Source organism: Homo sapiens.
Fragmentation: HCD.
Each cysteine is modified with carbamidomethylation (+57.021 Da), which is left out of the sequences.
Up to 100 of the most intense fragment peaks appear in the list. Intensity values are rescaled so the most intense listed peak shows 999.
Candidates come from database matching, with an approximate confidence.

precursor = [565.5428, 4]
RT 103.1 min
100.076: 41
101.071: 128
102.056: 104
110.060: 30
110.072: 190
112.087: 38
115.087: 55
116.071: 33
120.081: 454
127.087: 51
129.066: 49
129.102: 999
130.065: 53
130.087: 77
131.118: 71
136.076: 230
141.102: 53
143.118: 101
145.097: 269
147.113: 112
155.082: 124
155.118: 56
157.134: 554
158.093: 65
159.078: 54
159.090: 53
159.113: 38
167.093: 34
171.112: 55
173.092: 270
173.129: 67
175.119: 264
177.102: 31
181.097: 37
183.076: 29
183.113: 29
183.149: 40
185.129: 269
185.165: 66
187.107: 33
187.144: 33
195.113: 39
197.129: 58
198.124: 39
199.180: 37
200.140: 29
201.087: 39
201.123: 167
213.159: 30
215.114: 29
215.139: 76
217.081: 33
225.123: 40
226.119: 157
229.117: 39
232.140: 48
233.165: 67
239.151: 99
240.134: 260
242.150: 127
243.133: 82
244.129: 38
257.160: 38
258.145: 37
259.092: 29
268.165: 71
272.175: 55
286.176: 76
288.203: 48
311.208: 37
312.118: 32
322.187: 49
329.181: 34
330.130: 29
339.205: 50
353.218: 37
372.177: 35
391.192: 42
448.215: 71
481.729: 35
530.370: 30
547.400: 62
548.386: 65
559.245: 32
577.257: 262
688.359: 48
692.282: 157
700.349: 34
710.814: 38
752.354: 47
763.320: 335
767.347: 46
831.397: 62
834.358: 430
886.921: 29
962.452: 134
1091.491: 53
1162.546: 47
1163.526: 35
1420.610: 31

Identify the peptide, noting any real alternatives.
LATALQKLEEAEKAADESERG
Match confidence: 99%

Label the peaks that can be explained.
157.134 = a2; 834.358 = y8; 763.320 = y7; 185.129 = b2; 577.257 = y5; 226.119 = internal ATA-18; 692.282 = y6; 962.452 = y9; 101.071 = Q immonium; 102.056 = E immonium; 286.176 = b3; 268.165 = b3-18; 448.215 = y4; 831.397 = y15^2; 1091.491 = y10; 339.205 = b4-18; 232.140 = y2; 1162.546 = y11; 767.347 = y14^2; 244.129 = internal ATA; 112.087 = R-17 immonium; 710.814 = y13^2; 181.097 = y3^2; 372.177 = internal LEE; 481.729 = y9^2; 329.181 = internal AEK; 312.118 = internal EEA-18; 559.245 = y5-18; 1420.610 = y13; 215.114 = y2-17; 330.130 = internal EEA; 886.921 = y16-17^2

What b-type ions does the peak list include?
b2 and b3.